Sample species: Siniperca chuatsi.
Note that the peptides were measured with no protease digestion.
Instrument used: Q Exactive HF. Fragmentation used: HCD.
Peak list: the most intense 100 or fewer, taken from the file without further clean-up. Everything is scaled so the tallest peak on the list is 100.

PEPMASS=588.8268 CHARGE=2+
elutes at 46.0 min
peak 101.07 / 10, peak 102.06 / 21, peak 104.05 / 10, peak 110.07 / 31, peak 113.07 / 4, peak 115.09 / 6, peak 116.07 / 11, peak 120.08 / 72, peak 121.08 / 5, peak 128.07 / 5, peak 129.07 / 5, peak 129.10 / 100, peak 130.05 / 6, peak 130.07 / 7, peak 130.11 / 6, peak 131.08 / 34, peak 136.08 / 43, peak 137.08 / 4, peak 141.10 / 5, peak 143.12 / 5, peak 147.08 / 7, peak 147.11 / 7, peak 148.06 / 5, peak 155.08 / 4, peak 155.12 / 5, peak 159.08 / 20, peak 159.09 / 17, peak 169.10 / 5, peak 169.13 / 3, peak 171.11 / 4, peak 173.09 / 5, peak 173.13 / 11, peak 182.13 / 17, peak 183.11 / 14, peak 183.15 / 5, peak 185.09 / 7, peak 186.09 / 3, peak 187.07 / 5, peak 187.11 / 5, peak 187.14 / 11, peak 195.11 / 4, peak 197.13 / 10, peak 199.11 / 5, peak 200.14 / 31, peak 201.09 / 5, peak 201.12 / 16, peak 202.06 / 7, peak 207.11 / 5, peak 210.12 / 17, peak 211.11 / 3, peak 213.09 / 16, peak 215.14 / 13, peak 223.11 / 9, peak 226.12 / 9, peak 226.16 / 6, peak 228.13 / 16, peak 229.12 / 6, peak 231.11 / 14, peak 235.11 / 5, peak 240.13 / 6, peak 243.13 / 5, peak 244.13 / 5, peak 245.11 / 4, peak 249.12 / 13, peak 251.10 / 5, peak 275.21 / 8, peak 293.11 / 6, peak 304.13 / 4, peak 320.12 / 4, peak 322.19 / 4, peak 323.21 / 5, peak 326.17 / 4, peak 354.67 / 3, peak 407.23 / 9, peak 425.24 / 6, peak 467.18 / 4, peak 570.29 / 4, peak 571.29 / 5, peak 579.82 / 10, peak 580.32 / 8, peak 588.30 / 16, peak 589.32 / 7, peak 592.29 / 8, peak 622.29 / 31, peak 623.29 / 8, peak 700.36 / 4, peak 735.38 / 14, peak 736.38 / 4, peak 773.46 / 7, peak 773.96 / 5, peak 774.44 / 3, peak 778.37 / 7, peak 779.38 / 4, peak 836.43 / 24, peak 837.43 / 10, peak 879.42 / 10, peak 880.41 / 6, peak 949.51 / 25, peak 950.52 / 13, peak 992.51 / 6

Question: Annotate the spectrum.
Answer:
322.19  y2
622.29  y5
735.38  y6
836.43  y7
949.51  y8
228.13  b2
210.12  b2-18
211.11  b2-17
323.21  b3-18
425.24  b4-17
101.07  a1
200.14  a2
579.82  p-18^2+
102.06  imm. E
120.08  imm. F
121.08  imm. F M+1
623.29  y5 M+1
736.38  y6 M+1
837.43  y7 M+1
950.52  y8 M+1

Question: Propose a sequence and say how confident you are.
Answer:
1. QVITIGNERF - 90%